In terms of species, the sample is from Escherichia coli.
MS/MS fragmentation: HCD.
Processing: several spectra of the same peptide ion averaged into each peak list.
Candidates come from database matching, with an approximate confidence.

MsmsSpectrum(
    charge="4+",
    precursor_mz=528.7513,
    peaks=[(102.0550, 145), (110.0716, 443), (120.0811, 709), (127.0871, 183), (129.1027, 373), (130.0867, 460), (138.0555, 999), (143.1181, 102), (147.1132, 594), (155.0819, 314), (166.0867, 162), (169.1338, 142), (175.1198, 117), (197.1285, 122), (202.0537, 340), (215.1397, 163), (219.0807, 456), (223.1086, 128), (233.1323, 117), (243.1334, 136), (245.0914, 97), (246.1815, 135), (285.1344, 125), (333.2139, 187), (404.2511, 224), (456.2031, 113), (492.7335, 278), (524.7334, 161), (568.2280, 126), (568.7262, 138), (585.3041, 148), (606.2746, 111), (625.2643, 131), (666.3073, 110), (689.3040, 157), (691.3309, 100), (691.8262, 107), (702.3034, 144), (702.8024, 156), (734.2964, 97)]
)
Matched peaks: 147.11 y_1 | 246.18 y_2 | 333.21 y_3 | 404.25 y_4 | 606.27 y_10 2+ | 691.33 y_12 2+ | 219.08 b_2 | 129.10 y_1-H2O | 130.09 y_1-NH3 | 155.08 b_2-CH4SO | 102.06 imm(E) | 110.07 imm(H) | 120.08 imm(F) | 691.83 y_12 2+ 13C
Assignment: AM[Oxidation]IEAGAAAVHFEDQLASVK, carrying a potassium ion in place of a proton (+37.956 Da) at an undetermined site (0.90)
Protein match: Isocitrate lyase (aceA, P0A9G6) | Position in protein: 174-193 | Taxon: Escherichia coli